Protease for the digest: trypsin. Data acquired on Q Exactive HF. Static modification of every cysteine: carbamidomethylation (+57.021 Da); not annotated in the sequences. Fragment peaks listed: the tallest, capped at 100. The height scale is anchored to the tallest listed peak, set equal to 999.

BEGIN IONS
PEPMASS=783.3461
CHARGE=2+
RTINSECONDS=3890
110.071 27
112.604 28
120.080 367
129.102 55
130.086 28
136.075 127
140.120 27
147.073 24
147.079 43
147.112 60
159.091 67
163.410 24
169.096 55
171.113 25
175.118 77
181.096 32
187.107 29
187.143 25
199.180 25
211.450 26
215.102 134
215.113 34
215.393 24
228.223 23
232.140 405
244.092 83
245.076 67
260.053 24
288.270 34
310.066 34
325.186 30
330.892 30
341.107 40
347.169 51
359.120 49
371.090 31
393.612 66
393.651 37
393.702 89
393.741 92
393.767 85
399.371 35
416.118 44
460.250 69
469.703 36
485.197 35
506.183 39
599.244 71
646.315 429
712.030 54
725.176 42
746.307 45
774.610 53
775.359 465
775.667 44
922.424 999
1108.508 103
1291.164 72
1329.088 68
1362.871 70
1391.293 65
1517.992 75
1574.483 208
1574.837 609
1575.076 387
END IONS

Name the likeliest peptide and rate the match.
{"VDENWFEGELN(+0.98)GR": "99%"}

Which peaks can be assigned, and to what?
175.12  y1 +R
232.14  y2 +G
347.17  y3 +N(+0.98)
460.25  y4 +L
646.32  y6 +GE
775.36  y7 +E
922.42  y8 +F
1108.51  y9 +W
215.10  b2 +VD
215.11  y2-NH3
187.11  a2
244.09  int. EN
245.08  int. DE
341.11  int. DEN-H2O
359.12  int. DEN
120.08  imm. F
159.09  imm. W

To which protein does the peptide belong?
Sh3-containing grb2-like protein 3 (Endophilin III) (A0A5K4ECE5), residues 346 to 358 (shared; other genes: 1).

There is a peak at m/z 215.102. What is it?
Peak m/z 215.102 -> b2: the first 2 residues (VD), charge 1+.

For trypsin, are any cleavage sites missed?
None present.